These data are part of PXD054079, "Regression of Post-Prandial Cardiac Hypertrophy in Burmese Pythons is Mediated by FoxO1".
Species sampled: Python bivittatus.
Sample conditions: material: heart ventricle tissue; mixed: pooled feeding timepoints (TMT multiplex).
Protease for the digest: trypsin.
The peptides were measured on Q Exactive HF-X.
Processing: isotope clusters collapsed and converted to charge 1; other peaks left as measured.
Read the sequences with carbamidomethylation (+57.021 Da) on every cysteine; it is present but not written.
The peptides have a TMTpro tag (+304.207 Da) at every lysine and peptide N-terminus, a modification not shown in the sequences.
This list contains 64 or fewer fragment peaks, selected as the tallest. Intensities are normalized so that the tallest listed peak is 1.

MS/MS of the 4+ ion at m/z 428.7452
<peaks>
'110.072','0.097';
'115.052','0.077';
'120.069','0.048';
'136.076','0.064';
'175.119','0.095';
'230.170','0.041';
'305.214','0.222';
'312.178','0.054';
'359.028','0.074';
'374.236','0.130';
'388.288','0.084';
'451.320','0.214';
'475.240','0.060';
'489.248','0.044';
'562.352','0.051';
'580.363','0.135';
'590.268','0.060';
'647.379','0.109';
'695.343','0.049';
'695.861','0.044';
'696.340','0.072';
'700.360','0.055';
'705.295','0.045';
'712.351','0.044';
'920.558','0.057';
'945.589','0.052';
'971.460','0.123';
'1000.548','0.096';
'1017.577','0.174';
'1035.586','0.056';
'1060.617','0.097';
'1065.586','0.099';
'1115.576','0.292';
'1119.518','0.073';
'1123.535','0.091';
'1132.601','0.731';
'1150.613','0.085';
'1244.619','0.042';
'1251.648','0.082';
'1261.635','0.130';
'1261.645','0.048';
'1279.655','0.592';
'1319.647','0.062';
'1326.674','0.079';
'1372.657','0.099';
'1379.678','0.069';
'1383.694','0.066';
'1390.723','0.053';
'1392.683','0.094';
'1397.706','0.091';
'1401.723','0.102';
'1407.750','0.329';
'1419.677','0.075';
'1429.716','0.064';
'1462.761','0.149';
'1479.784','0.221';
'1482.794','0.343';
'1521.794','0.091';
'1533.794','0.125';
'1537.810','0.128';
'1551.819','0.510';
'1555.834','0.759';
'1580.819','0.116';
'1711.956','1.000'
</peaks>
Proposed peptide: RGEVRDDEK
Match probability: 95%
PTMs: only the fixed ones | Molecular formula: C59[13C]14H124N18[15N]4O24 | Share of listed intensity explained: 35% | Backbone bonds with an ion: 5 of 8 | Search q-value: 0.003 | Protein match: Eukaryotic translation initiation factor 3 subunit A (EIF3A, A0A9F2Q4L5) | Protein positions: 919-927 | Precursor neutral mass: 1710.952 Da
Annotated peaks:
* 305.214 = whole tag
* 451.320 = y(1)
* 562.352 = y(2)-H2O
* 580.363 = y(2)
* 647.379 = b(3)
* 1000.548 = b(6)-NH3
* 1017.577 = b(6)
* 1065.586 = y(6)
* 1115.576 = b(7)-NH3
* 1132.601 = b(7)
* 1244.619 = b(8)-NH3
* 1251.648 = y(8)
* 1261.645 = b(8)
* 1711.956 = p